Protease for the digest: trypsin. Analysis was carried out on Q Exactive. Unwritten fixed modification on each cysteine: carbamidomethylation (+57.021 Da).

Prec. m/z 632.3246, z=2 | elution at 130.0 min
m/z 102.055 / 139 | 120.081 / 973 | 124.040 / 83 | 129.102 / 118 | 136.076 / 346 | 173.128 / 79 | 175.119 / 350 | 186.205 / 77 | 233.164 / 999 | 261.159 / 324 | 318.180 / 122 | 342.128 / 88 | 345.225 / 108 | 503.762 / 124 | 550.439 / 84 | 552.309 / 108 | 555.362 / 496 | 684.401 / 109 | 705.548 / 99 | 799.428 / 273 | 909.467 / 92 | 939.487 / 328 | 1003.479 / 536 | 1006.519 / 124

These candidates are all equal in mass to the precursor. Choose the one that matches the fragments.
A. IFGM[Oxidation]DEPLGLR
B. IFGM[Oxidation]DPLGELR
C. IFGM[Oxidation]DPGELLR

Choose A, IFGM[Oxidation]DEPLGLR. b and y ions matched: 8 for A, 6 for B and 6 for C.

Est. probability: 0.99
Fragment assignments: {"Imm-E": 102.055, "Imm-F": 120.081, "y1": 175.119, "a2": 233.164, "b2": 261.159, "b3": 318.180, "int DEP": 342.128, "y3": 345.225, "y5": 555.362, "y6": 684.401, "y7": 799.428, "y9-CH4SO": 939.487, "y9": 1003.479}